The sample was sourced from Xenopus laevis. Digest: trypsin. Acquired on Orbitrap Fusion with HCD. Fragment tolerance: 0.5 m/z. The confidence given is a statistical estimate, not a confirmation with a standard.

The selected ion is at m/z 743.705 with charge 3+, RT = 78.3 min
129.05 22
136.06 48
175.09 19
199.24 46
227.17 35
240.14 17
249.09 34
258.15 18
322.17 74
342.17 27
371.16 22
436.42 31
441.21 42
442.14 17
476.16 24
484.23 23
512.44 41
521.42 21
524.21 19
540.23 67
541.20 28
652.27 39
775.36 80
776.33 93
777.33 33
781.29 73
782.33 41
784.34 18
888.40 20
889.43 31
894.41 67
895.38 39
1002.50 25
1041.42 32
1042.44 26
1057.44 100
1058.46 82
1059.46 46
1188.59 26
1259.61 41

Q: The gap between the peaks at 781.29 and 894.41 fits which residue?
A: Here the gap is 113.12, a match for leucine or isoleucine (L/I) with its residue mass of 113.08.

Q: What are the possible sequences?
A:
1) GFHVVPFSSTIYIEQSDFR [secure]

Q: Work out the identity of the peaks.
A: y(8) = 1057.44, y(8) isotope = 1058.46, y(2) = 322.17, y(6) = 781.29, b(5) = 540.23, y(7) = 894.41, imm Y = 136.06, b(4) = 441.21, y(6) isotope = 782.33, y(5) = 652.27, y(7) isotope = 895.38, b(8)^2+ = 436.42, b(5) isotope = 541.20, b(3) = 342.17, b(10)-18^2+ = 521.42, b(16)-17^2+ or b(16)-18^2+ = 888.40, y(1) = 175.09, y(4) = 524.21, b(7) = 784.34, b(4) isotope = 442.14

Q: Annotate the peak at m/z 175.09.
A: m/z 175.09 is identified as y(1), representing the last residue (R), charge 1+.

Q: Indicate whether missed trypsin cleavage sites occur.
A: Zero missed sites.

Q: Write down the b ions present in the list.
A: b3, b4, b5, b7 and b8.